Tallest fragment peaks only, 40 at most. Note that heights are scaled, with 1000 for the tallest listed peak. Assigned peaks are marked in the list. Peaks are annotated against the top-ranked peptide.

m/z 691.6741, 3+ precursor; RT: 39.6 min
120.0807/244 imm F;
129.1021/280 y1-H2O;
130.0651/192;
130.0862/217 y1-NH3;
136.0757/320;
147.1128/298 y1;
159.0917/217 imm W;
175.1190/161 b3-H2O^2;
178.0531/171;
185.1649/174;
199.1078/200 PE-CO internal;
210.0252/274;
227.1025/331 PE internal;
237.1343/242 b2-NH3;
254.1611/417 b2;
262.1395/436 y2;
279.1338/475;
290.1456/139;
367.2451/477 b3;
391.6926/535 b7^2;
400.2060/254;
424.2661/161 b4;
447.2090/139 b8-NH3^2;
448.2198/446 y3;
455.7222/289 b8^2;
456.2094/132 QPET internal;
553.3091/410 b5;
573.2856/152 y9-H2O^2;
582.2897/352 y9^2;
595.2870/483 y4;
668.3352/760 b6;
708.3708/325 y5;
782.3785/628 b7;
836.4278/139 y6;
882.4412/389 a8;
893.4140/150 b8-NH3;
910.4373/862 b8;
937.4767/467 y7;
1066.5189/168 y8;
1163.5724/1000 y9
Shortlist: {"RPLGEDNQPETQLFWDK": 0.99}
Modifications: none | Mass error: +2.0 ppm | Explained intensity: 85% | Neutral mass: 2072.000 Da

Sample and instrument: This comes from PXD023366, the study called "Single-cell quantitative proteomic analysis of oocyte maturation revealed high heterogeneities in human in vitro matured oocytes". Material from Homo sapiens was analysed. Enzymatic digestion was performed using trypsin. Fragment spectra were generated by HCD and measured on Q Exactive HF.